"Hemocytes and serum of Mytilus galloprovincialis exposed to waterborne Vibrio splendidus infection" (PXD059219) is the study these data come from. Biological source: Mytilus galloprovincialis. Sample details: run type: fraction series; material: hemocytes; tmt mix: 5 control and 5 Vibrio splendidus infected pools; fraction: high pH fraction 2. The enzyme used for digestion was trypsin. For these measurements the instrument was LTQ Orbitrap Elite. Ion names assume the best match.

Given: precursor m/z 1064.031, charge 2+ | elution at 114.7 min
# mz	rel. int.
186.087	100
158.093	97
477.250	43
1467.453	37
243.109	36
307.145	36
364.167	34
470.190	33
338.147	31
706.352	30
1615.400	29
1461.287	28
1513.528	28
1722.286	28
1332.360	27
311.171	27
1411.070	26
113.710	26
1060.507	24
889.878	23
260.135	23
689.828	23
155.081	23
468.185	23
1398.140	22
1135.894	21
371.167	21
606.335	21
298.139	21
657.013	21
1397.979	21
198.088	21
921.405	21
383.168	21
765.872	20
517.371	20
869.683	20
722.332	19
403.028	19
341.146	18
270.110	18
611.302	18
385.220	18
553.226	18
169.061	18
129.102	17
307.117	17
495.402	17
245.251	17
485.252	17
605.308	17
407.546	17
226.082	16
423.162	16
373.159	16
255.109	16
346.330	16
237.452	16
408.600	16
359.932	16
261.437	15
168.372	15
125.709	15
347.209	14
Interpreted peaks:
| m/z | ion |
|---|---|
| 307.145 | y2 +C[+57.0215]K |
| 364.167 | y3 +G |
| 477.250 | y4 +I |
| 605.308 | y5 +Q |
| 706.352 | y6 +T |
| 1060.507 | y10 |
| 186.087 | b2 +[+57.0215]-GA |
| 243.109 | b3 +G |
| 371.167 | b4 +Q |
| 129.102 | y1-H2O |
| 468.185 | b6-NH3 |
| 158.093 | a2 |
| 270.110 | internal DGP |
| 298.139 | internal PAE |
| 341.146 | internal DGPA |
Peptide: [+57.0215]-GAGQGGLGLAIDGPAETQIGC[+57.0215]K
Confidence: 40%
Other contenders: -
Precursor neutral mass: 2126.047 Da